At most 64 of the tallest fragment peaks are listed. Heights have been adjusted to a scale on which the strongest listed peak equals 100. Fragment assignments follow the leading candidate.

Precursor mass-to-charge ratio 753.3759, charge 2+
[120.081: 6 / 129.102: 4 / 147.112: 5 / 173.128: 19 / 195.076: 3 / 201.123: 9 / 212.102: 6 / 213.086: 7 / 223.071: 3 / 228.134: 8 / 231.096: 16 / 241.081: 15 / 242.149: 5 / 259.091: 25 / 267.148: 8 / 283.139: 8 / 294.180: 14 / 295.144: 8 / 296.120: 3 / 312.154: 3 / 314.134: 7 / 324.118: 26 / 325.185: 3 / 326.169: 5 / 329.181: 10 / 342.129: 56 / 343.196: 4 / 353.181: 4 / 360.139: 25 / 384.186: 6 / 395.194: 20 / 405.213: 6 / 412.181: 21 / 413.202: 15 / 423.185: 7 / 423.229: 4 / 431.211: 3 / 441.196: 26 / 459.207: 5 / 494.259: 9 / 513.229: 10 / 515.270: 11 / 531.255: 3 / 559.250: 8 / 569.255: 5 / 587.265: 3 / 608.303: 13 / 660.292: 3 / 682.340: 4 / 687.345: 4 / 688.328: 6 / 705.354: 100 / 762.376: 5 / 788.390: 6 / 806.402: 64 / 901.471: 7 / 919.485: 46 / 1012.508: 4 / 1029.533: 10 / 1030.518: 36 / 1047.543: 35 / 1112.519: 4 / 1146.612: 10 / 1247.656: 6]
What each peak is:
y1+ +K 147.11
y2+ +F 294.18
y4+ +AE 494.26
y5+ +N 608.30
y6+ +P 705.35
y6++ 353.18
y7+ +T 806.40
y8+ +L 919.49
y9+ +Q 1047.54
y10+ +V 1146.61
y11+ +T 1247.66
b2+ +EE 259.09
b3+ +T 360.14
b4+ +V 459.21
b5+ +Q 587.27
y1-H2O+ 129.10
y3-H2O+ 405.21
y6-H2O+ 687.35
y6-NH3+ 688.33
y7-H2O+ 788.39
y7-NH3++ 395.19
y8-H2O+ 901.47
y9-H2O+ 1029.53
y9-NH3+ 1030.52
y9-H2O++ 515.27
b2-H2O+ 241.08
b3-H2O+ 342.13
b4-H2O+ 441.20
b5-H2O+ 569.26
b6-H2O+ 682.34
a2+ 231.10
a4+ 431.21
int(TV-CO) 173.13
int(TV) 201.12
int(PN) 212.10
int(VQ) 228.13
int(QL) 242.15
int(PNA) 283.14
int(QLT-H2O) 325.19
int(TVQ) 329.18
int(QLT) 343.20
int(TPNA) 384.19
int(PNAE) 412.18
int(PNAEF) 559.25
imm. F 120.08
Ranked matches:
#1 EETVQLTPNAEFK (almost certain, 99%)
Modifications: none; Chemical formula: C66H104N16O24; Calculated mass: 1504.7409 Da; Error: -2.4 ppm; Bond coverage: 10 of 12; Neutral mass: 1504.737 Da; Order not fixed by the main ion series: A10-E11

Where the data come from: Recorded for this sample: run type: standard. Which fragmentation method? HCD. No biological sample was used; the peptides were synthesised.